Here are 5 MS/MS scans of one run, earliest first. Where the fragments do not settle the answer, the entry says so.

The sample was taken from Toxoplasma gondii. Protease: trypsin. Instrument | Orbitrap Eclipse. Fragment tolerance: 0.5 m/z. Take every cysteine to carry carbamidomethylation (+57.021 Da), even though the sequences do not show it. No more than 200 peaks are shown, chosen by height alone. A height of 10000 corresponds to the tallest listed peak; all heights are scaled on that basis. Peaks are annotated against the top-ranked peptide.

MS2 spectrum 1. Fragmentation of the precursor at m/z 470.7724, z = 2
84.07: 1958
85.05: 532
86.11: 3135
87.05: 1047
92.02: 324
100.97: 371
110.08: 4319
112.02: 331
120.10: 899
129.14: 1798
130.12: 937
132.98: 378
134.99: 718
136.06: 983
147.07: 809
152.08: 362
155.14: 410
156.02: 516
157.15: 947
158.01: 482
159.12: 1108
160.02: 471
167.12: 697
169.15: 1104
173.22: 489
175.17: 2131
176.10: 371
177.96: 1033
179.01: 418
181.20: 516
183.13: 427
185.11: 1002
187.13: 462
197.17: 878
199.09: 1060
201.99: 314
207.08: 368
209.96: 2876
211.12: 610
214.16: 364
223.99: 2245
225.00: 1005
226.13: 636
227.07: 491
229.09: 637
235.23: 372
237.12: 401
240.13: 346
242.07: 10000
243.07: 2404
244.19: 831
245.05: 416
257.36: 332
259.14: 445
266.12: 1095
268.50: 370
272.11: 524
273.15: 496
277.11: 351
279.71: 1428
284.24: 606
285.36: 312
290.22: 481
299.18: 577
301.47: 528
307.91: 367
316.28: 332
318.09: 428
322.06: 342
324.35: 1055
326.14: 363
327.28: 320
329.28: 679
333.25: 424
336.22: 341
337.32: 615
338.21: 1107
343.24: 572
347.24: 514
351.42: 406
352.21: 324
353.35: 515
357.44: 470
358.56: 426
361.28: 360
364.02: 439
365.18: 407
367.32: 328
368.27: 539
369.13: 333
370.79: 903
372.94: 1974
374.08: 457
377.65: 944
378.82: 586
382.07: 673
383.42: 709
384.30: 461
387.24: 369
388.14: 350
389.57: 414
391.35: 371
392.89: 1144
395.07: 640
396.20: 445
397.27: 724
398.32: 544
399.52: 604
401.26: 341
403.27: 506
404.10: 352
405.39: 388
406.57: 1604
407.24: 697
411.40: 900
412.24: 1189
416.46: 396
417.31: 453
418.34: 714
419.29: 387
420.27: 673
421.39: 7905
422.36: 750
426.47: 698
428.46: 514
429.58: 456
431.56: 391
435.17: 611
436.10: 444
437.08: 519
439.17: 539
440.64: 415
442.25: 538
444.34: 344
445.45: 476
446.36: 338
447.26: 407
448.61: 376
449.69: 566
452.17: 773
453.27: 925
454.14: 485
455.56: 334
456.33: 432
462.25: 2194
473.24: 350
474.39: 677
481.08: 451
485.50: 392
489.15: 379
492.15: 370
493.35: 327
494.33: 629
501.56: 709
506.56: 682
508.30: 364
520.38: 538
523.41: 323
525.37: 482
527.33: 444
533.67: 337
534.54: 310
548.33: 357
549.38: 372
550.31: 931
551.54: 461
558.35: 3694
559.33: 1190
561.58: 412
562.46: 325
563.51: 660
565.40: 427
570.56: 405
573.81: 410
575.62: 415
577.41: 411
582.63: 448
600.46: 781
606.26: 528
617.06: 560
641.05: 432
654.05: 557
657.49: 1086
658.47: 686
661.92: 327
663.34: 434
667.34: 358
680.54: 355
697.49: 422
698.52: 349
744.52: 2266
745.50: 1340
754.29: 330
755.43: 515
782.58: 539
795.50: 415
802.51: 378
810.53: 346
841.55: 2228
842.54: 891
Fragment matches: 175.17 [y1 +R], 421.39 [y3 +VF], 558.35 [y4 +H], 279.71 [y4++], 657.49 [y5 +V], 744.52 [y6 +S], 372.94 [y6++], 841.55 [y7 +P], 197.17 [b2 +VP], 284.24 [b3 +S], 520.38 [b5 +VH], 157.15 [y1-H2O], 266.12 [b3-H2O], 169.15 [a2], 110.08 [Imm-H], 120.10 [Imm-F], 422.36 [y3 13C], 559.33 [y4 13C], 745.50 [y6 13C], 842.54 [y7 13C]
Peptide call: VPSVHVFR [0.80]; else none of these [0.20]

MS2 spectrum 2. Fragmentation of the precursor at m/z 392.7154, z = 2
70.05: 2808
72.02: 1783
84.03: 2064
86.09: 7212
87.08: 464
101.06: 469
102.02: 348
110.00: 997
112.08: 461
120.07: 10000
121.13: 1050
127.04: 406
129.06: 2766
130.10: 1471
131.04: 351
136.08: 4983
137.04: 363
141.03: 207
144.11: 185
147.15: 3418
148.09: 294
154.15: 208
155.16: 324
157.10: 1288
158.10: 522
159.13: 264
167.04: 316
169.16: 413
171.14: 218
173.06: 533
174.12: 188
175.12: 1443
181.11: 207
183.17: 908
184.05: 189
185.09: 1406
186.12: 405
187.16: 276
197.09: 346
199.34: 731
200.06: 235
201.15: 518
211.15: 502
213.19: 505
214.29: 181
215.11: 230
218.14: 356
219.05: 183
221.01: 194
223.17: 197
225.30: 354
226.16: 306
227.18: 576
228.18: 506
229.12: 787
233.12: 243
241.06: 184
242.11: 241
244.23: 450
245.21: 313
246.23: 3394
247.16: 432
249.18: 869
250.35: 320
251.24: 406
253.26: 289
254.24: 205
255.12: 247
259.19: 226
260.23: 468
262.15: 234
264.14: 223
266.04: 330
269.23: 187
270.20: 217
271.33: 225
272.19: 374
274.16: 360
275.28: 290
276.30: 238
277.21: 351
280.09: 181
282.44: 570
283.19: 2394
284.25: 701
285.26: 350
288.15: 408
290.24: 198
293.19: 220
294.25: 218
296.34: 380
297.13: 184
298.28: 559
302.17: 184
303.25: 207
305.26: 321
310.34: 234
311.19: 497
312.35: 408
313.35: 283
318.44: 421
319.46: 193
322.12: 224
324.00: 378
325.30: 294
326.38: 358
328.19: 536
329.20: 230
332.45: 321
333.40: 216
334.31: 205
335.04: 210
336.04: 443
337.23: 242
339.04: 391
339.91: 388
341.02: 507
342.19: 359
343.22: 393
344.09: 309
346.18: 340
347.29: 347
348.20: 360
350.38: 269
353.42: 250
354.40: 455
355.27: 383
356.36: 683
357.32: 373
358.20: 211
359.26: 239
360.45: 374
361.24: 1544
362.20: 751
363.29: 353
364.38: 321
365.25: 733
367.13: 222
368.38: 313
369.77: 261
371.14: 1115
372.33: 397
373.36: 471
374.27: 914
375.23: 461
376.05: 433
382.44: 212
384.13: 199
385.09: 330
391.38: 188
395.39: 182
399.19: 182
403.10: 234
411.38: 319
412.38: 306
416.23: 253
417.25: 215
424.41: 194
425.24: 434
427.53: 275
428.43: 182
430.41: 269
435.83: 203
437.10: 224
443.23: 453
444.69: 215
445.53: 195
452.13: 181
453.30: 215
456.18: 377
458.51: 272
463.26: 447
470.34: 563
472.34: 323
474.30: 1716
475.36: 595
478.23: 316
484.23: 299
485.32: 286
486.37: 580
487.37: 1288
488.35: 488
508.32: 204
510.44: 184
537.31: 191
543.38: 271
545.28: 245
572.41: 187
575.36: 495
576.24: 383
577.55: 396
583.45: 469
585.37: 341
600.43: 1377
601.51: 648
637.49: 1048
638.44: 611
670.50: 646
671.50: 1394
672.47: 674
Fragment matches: nothing assigned
Peptide call: unassigned

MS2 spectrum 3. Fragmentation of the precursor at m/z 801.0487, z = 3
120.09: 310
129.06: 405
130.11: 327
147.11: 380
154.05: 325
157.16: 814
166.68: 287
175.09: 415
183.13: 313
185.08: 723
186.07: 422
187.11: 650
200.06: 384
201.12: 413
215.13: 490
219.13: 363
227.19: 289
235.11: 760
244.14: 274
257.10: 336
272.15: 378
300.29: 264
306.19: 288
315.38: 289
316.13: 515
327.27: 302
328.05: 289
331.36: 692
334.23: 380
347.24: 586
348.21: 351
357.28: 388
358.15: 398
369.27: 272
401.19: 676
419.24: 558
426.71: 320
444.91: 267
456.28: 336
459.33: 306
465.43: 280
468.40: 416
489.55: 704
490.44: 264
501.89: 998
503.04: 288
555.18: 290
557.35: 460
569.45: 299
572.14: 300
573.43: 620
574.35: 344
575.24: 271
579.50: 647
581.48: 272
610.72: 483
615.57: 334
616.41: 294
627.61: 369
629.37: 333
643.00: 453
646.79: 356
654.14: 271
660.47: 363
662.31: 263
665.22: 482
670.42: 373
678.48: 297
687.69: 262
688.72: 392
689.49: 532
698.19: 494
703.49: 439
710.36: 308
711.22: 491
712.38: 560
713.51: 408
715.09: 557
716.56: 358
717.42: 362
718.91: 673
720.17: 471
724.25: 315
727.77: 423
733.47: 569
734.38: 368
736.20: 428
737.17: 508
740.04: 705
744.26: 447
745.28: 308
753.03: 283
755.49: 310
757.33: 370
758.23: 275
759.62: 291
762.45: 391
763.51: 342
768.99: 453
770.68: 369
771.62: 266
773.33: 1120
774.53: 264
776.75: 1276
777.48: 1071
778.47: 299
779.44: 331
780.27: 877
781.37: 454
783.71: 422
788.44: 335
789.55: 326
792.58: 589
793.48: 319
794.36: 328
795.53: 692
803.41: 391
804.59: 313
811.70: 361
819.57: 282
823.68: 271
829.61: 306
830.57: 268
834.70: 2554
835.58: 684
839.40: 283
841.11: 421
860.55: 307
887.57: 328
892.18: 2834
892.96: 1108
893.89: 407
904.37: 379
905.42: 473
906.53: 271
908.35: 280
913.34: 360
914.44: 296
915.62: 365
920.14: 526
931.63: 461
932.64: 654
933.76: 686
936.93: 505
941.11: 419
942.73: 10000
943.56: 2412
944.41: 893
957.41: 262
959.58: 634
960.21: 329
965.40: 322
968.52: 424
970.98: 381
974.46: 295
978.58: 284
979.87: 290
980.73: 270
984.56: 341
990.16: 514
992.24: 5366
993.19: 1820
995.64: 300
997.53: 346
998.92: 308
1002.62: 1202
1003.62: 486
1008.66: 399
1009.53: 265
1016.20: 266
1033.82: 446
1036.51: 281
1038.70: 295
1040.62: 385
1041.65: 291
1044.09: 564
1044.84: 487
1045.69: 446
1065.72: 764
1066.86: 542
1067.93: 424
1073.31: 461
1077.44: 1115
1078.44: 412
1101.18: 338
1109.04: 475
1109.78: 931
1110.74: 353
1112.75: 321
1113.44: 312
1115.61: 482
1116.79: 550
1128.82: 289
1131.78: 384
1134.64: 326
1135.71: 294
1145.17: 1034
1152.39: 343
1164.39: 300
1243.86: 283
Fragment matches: 175.09 [y1 +R], 662.31 [y5], 776.75 [y15++], 834.70 [y16++ +D], 892.18 [y17++ +D], 942.73 [y18++ +T], 992.24 [y19++ +V], 185.08 [b2 +LA], 272.15 [b3 +S], 419.24 [b4 +M[Oxidation]], 157.16 [a2 or y1-H2O], 120.09 [Imm-F]
Peptide call: LASM[Oxidation]VTDDSFVGALAASSSEDRR [0.99]
Explained intensity: 23%

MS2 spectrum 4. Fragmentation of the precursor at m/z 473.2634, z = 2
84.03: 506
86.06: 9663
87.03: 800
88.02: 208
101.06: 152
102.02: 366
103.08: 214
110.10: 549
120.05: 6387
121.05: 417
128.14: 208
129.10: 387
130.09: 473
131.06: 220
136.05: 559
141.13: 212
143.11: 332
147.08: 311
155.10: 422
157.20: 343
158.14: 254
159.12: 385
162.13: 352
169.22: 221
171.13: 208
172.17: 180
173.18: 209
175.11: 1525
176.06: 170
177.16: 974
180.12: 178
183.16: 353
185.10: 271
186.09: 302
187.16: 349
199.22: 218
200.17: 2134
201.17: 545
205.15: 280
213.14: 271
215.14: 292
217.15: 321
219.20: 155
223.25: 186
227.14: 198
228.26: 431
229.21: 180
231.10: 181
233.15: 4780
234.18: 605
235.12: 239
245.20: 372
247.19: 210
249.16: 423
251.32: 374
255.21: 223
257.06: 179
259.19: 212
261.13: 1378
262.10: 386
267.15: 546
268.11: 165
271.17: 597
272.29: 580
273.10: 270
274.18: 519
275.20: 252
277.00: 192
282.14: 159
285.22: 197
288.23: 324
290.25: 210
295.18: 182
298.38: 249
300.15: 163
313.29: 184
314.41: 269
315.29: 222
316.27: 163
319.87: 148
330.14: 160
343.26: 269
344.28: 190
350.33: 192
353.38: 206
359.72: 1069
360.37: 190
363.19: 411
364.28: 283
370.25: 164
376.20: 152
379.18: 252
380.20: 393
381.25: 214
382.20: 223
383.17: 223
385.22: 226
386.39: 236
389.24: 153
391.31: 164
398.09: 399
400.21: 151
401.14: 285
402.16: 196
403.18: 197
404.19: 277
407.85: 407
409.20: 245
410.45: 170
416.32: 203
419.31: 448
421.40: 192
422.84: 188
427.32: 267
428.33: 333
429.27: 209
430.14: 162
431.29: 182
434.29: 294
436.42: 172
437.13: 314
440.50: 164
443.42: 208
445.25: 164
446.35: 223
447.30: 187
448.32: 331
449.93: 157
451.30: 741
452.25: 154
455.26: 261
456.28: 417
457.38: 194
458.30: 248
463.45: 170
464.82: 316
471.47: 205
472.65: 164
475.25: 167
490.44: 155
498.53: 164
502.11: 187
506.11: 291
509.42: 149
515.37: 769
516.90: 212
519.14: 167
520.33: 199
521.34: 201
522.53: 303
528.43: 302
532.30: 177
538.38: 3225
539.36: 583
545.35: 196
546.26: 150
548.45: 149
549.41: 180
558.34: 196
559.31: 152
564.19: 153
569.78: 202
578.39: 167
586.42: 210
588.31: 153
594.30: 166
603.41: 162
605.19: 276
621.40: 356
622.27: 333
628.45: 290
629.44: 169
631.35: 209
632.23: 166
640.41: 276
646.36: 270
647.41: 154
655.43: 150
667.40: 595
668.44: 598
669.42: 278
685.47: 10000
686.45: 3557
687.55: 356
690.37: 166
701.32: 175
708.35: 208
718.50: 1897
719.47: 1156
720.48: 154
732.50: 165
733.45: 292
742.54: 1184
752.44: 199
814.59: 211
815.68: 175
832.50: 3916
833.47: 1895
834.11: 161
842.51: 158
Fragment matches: 175.11 [y1 +R], 288.23 [y2 +I], 451.30 [y3 +Y], 538.38 [y4 +S], 685.47 [y5 +F], 832.50 [y6 +F], 261.13 [b2 +IF], 667.40 [y5-H2O], 233.15 [a2], 120.05 [Imm-F], 452.25 [y3 13C], 539.36 [y4 13C], 686.45 [y5 13C], 833.47 [y6 13C]
Peptide call: IFFSYIR [0.95]
Explained intensity: 38%

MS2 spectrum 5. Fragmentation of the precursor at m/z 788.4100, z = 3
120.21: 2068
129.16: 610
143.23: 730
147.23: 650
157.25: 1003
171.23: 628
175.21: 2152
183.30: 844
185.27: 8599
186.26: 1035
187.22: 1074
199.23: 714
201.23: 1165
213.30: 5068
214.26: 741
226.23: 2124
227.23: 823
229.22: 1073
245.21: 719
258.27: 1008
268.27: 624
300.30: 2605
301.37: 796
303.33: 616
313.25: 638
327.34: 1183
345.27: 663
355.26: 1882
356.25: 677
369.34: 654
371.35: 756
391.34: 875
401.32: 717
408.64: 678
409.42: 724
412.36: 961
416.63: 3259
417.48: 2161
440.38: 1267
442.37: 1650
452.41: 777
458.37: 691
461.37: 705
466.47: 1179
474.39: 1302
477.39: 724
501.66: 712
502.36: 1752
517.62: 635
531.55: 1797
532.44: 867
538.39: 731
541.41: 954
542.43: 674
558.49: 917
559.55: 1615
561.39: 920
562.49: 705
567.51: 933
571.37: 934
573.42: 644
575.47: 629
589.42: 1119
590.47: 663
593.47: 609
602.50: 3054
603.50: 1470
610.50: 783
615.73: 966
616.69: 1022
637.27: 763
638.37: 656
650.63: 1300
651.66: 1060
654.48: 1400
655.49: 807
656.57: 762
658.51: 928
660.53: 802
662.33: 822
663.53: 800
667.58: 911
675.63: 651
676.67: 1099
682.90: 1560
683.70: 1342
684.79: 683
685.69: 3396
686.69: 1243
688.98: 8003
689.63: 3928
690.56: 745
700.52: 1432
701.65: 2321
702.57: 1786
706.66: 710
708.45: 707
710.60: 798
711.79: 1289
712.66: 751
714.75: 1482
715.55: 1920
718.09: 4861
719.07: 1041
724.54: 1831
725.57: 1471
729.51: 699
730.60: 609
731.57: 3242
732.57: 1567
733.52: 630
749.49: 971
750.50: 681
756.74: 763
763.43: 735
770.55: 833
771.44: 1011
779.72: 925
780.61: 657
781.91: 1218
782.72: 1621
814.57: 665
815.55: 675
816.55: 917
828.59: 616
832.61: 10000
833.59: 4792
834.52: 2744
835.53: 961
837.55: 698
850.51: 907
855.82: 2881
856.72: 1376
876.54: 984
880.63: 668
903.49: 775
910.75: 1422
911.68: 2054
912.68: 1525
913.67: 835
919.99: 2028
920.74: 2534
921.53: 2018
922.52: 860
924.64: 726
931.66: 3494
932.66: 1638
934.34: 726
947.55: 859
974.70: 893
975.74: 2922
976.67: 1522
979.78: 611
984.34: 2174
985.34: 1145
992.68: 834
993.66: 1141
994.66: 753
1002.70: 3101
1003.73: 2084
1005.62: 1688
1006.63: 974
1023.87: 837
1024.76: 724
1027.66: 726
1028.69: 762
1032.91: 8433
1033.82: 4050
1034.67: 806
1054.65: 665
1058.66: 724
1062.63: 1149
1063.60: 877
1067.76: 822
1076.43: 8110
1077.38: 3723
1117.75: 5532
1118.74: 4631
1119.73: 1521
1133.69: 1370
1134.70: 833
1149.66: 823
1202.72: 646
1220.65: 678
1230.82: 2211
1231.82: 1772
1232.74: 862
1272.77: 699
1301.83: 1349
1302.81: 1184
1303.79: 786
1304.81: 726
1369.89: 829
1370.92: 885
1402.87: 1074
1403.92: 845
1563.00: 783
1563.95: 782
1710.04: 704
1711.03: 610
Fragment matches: nothing assigned
Peptide call: no confident match